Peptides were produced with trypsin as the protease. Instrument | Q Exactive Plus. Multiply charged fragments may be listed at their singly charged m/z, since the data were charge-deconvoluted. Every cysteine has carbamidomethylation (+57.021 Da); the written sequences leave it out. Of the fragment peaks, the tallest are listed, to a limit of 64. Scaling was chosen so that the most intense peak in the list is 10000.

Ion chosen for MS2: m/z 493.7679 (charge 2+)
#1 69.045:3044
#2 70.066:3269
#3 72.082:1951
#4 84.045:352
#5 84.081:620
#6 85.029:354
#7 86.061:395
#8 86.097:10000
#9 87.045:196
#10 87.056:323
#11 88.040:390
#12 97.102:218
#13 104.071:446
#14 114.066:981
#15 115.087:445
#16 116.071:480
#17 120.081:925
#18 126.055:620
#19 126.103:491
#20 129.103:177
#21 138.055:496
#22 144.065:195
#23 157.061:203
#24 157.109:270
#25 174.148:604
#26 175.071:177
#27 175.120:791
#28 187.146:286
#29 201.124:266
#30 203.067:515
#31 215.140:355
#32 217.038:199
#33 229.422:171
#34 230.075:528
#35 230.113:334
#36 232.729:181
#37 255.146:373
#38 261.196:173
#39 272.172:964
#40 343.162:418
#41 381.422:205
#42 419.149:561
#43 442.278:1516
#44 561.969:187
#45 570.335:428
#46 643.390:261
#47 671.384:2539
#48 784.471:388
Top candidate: SDITQGLPR
Posterior probability: 0.99
Competing matches: none
Modified residues: none
Calculated mass: 985.5193 Da
Precursor error: +2.0 ppm
Backbone bonds with an ion: 6 of 8
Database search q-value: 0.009
Measured neutral mass: 985.521 Da
Specificity: one end was not made by the enzyme
Stretches of unproven order: S1-D2, G6-L7
Fragment assignments: 86.10 (imm(L/I)) | 70.07 (imm(P)) | 671.38 (y6) | 442.28 (y4) | 272.17 (y2) | 175.12 (y1) | 203.07 (b2) | 570.34 (y5) | 88.04 (imm(D)) | 784.47 (y7) | 255.15 (y2-17) | 215.14 (int. IT) | 84.05 (imm(Q-17)) | 230.11 (int. TQ) | 187.15 (int. IT-28) | 157.11 (y1-18) | 175.07 (a2)